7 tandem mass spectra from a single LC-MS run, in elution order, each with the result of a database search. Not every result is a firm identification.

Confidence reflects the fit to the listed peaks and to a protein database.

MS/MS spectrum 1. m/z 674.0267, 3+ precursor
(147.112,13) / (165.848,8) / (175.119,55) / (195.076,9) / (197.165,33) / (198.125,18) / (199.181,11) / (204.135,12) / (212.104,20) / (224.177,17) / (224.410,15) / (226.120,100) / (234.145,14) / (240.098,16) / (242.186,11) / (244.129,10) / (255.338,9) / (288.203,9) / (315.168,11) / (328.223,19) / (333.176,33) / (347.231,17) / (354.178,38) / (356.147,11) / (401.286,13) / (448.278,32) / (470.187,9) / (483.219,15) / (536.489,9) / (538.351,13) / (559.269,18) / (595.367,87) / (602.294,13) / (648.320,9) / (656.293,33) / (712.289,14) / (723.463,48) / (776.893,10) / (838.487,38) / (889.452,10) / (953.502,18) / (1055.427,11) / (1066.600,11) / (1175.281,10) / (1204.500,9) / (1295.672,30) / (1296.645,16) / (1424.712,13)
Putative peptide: KIPQQEGGDLDDKGHLLR isolated at M+1, 99%
Chemical formula: C86H143N27O29 | Bonds covered: 13 of 17 | Protein's organism: Sordaria macrospora
Interpreted peaks: 175.12 = y1; 224.18 = b2-H2O; 242.19 = b2; 288.20 = y2; 354.18 = PQQ internal; 401.29 = y3; 483.22 = PQQE internal; 538.35 = y4; 595.37 = b5; 723.46 = y6; 776.89 = y14^2+; 838.49 = y7; 889.45 = y16^2+; 953.50 = y8; 1066.60 = y9; 1295.67 = y12; 1424.71 = b13

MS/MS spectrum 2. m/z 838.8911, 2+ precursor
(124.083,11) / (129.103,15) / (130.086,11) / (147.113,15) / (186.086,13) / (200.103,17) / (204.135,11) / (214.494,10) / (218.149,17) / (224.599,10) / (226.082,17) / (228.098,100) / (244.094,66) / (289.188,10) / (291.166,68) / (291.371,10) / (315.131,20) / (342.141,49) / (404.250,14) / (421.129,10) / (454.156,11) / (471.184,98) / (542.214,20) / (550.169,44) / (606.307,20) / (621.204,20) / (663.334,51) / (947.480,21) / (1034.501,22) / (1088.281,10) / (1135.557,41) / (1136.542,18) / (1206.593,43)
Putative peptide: [Formyl]-GAANEATSGNLGSDISGK, 85%
Chemical formula: C66H109N21O30 | Bonds covered: 12 of 17 | Protein's organism: Sordaria macrospora
Interpreted peaks: 129.10 = y1-H2O; 130.09 = y1-NH3; 147.11 = y1; 186.09 = AN internal; 200.10 = a3; 204.14 = y2; 226.08 = NE-H2O internal; 228.10 = b3; 244.09 = NE internal; 291.17 = y3; 315.13 = ANE internal; 342.14 = b4; 404.25 = y4; 454.16 = b5-NH3; 471.18 = b5; 542.21 = b6; 606.31 = y6; 663.33 = y7; 947.48 = y10; 1034.50 = y11; 1135.56 = y12; 1206.59 = y13

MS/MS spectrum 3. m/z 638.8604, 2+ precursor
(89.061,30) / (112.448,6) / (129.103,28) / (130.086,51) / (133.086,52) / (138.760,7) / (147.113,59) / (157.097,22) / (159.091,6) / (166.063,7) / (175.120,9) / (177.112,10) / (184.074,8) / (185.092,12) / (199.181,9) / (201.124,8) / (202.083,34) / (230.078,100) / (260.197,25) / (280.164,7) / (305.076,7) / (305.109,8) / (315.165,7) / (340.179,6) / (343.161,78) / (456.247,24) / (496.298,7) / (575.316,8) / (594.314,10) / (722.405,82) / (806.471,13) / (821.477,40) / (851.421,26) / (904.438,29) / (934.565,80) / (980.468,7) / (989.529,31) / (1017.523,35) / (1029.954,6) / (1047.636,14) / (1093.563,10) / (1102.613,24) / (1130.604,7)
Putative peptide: NDILVPETLLK plus a sodium ion in place of a proton (+21.982 Da), site not determined, 90%
Protein's organism: Sordaria macrospora
Interpreted peaks: 129.10 = y1-H2O; 130.09 = y1-NH3; 147.11 = y1; 202.08 = a2; 230.08 = b2; 260.20 = y2; 315.17 = a3; 343.16 = b3; 456.25 = b4; 722.41 = y6; 821.48 = y7; 904.44 = b8; 934.57 = y8; 989.53 = a9; 1017.52 = b9; 1047.64 = y9; 1102.61 = a10; 1130.60 = b10

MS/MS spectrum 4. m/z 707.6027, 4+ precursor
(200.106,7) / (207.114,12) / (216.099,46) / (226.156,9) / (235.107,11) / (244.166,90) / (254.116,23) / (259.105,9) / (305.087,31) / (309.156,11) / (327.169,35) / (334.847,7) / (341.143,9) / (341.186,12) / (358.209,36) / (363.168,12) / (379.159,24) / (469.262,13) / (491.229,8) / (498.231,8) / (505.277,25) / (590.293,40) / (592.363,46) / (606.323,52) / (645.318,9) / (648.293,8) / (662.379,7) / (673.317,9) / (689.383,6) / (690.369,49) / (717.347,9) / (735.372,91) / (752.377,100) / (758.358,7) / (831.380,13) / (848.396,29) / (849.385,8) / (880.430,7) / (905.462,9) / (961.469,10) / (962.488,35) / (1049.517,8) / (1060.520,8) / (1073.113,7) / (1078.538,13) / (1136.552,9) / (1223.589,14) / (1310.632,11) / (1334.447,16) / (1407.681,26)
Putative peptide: YAQQVSGNIGSSLIPSSSSGGIETFNPK isolated at M+2, 70%; or YAQQVSGN[Deamidated]IGSSLIPSSSSGGIETFNPK isolated at M+1, 25%
Protein's organism: Sordaria macrospora
Interpreted peaks for the leading candidate: 207.11 = a2; 226.16 = y2-H2O; 235.11 = b2; 244.17 = y2; 259.11 = SGN internal; 341.19 = y3-NH3; 358.21 = y3; 363.17 = b3; 491.23 = b4; 505.28 = y4; 590.29 = b5; 606.32 = y5; 717.35 = y6-H2O; 735.37 = y6; 752.38 = y15-NH3^2+; 848.40 = b8; 905.46 = y8; 961.47 = b9; 962.49 = y9; 1049.52 = y10; 1136.55 = y11; 1223.59 = y12; 1310.63 = y13; 1407.68 = y14

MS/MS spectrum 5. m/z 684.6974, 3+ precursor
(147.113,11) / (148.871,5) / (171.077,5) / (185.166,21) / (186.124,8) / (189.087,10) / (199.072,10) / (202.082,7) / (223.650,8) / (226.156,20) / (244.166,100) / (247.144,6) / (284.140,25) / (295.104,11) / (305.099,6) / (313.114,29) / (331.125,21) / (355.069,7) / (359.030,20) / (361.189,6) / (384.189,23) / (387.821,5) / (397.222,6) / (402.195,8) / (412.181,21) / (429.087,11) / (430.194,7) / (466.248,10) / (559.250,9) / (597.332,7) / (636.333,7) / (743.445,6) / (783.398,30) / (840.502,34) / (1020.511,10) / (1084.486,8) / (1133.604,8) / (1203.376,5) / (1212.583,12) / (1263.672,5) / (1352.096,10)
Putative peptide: ESNVFVIGSEKPWISLPK with a sodium ion in place of a proton (+21.982 Da); the site is not settled, 40%
Interpreted peaks: 147.11 = y1; 189.09 = a2; 199.07 = b2-H2O; 202.08 = SN internal; 226.16 = y2-H2O; 244.17 = y2; 247.14 = VF internal; 284.14 = PW internal; 313.11 = b3-H2O; 331.13 = b3; 361.19 = NVF internal; 397.22 = PWI internal; 402.20 = a4; 412.18 = b4-H2O; 430.19 = b4; 559.25 = b5-H2O; 743.45 = y6; 840.50 = y7; 1084.49 = b10; 1212.58 = b11; 1263.67 = y11

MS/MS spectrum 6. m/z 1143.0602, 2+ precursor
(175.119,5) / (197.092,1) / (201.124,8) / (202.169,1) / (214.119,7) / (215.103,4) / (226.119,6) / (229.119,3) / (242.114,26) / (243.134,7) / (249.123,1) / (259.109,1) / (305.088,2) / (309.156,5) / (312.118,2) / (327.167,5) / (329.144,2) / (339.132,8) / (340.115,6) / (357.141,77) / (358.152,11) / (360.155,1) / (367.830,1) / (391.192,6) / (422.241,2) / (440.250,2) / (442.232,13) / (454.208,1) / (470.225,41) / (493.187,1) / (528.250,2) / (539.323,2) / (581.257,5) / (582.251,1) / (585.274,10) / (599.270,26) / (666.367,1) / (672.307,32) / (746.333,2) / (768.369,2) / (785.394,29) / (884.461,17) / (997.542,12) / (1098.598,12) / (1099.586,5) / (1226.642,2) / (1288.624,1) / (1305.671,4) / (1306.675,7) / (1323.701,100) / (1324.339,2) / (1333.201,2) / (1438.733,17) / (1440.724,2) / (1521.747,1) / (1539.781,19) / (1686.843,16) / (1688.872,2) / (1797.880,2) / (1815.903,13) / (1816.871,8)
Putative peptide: [Formyl]-NVDIEFTDPQTLVISGHSER, 85%
Chemical formula: C98H153N27O36 | Bonds covered: 17 of 19 | Protein's organism: Sordaria macrospora
Interpreted peaks: 175.12 = y1; 201.12 = IS internal; 214.12 = a2; 215.10 = VD internal; 226.12 = PQ internal; 229.12 = DI internal; 242.11 = b2; 243.13 = IE internal; 249.12 = FT internal; 309.16 = PQT-H2O internal; 327.17 = PQT internal; 329.14 = a3; 339.13 = b3-H2O; 340.12 = b3-NH3; 357.14 = b3; 391.19 = y3; 440.25 = PQTL internal; 442.23 = a4; 470.23 = b4; 528.25 = y4; 539.32 = PQTLV internal; 581.26 = b5-H2O; 585.27 = y5; 599.27 = b5; 672.31 = y6; 746.33 = b6; 768.37 = y7-NH3; 785.39 = y7; 884.46 = y8; 997.54 = y9; 1098.60 = y10; 1226.64 = y11; 1306.68 = y12-NH3; 1323.70 = y12; 1438.73 = y13; 1539.78 = y14; 1686.84 = y15; 1797.88 = y16-H2O; 1815.90 = y16

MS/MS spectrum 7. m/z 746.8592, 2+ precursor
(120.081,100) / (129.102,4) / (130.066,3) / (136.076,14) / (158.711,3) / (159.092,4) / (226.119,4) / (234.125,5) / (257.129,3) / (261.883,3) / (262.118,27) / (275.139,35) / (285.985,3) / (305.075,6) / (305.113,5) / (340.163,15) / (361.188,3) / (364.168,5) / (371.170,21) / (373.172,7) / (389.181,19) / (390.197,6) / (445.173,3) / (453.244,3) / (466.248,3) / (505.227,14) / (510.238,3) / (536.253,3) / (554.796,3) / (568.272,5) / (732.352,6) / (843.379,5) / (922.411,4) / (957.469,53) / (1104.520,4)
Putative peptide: [Formyl]-VFNFPQNIDQDK, 85%
Chemical formula: C67H97N17O22 | Bonds covered: 6 of 11 | Protein's organism: Sordaria macrospora
Interpreted peaks: 120.08 = imm. F; 129.10 = y1-H2O; 226.12 = PQ internal; 234.13 = FN-CO internal; 257.13 = b2-H2O; 262.12 = FN internal; 275.14 = b2; 340.16 = PQN internal; 361.19 = a3; 371.17 = b3-H2O; 373.17 = y3-NH3; 389.18 = b3; 390.20 = y3; 453.24 = PQNI internal; 505.23 = y4; 536.25 = b4; 568.27 = PQNID internal; 732.35 = y6; 843.38 = y7-NH3; 957.47 = y8; 1104.52 = y9

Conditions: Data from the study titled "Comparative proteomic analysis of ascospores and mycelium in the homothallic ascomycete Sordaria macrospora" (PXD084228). The sample originates from Sordaria macrospora. Sample conditions: genotype: wild type; medium: SWG medium. Enzyme: trypsin. Recorded with HCD fragmentation (instrument: Q Exactive HF).